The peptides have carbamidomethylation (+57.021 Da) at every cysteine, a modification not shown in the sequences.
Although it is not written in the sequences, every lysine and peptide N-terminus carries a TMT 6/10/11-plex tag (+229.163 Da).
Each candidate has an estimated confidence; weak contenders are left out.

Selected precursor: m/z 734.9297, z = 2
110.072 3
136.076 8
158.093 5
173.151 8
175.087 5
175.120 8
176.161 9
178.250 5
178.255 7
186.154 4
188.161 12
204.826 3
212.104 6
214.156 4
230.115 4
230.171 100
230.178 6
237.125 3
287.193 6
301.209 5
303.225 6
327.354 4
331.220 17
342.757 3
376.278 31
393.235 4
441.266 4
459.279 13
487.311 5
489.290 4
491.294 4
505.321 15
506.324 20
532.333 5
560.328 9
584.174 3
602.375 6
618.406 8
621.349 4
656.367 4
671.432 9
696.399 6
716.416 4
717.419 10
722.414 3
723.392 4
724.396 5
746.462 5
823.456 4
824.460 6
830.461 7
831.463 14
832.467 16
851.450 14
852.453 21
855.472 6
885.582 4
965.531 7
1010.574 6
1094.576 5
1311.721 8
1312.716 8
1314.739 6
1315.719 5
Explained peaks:
| m/z | ion |
|---|---|
| 136.076 | imm(Y) |
| 230.171 | whole tag |
| 303.225 | a1 |
| 331.220 | b1 |
| 376.278 | y1 |
| 441.266 | b2-H2O |
| 459.279 | b2 |
| 487.311 | y2-H2O |
| 505.321 | y2 |
| 532.333 | a3 |
| 560.328 | b3 |
| 618.406 | y3 |
| 723.392 | b4 |
| 746.462 | y4 |
| 823.456 | a5 |
| 851.450 | b5 |
| 1010.574 | y6 |
Assignment: TQTYQIEK
Estimated probability: 99%
Elemental formula: C60[13C]8H111N13[15N]2O20 | Calculated monoisotopic mass: 1467.8339 Da | Intensity explained: 45% | Cleavages seen: 7 of 7 | Source protein: Phosphatidylserine decarboxylase proenzyme (psd, B8FQ96) | Organism: Desulfitobacterium hafniense | Precursor neutral mass: 1467.845 Da | Residues whose order the peaks leave open: none

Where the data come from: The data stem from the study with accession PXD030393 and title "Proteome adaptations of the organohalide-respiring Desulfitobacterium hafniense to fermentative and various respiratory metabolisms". The biological material was derived from Desulfitobacterium hafniense DCB-2. Sample details: strain: DCB-2; material: cells; extract: OFF-Gel peptide fraction; fraction: 07. Enzyme: trypsin. Instrument: Orbitrap Fusion Lumos, HCD.